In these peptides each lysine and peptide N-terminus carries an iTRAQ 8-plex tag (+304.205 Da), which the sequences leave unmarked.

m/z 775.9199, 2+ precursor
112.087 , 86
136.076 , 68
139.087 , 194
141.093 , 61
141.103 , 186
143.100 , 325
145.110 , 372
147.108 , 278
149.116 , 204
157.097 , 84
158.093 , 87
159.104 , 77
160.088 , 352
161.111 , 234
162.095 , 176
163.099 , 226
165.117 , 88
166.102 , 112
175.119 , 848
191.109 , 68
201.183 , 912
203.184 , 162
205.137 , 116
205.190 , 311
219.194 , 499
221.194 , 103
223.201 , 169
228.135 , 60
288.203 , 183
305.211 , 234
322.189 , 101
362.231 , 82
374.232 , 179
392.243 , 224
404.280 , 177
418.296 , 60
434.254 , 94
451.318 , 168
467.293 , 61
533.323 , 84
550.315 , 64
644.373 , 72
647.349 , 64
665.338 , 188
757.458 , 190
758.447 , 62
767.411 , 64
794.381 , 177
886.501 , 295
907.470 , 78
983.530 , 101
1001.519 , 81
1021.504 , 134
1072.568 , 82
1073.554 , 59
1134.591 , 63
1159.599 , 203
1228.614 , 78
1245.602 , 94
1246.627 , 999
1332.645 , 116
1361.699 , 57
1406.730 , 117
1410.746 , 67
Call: SSADEINLIER (99%)
PTMs: only the fixed ones
Chemical formula: C58[13C]7H111N18[15N]O24
Calculated mass: 1549.8255 Da
Precursor error: -0.1 ppm
Measured neutral mass: 1549.825 Da
Stretches of unproven order: I9-E10
Ions assigned: 175.119 y(1)+ +R; 644.373 y(5)+; 757.458 y(6)+ +I; 886.501 y(7)+ +E; 1001.519 y(8)+ +D; 1072.568 y(9)+ +A; 1159.599 y(10)+ +S; 392.243 b(1)+ +S; 550.315 b(3)+ +SA; 665.338 b(4)+ +D; 794.381 b(5)+ +E; 907.470 b(6)+ +I; 1021.504 b(7)+ +N; 1134.591 b(8)+ +L; 158.093 y(1)-NH3+; 983.530 y(8)-H2O+; 767.411 parent-NH3++; 112.087 imm R-NH3; 305.211 cleaved tag

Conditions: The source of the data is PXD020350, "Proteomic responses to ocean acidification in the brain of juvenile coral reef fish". Sample species: Acanthochromis polyacanthus. Sample conditions: material: whole brain; time: juvenile, 5 weeks old; extract: protein, tryptic peptides, SCX fractionated; mixed channels: control and elevated CO2 (short-term, long-term, inter-generational) for sensitive and tolerant parental phenotypes. The protease here was trypsin. Spectra from Q Exactive HF.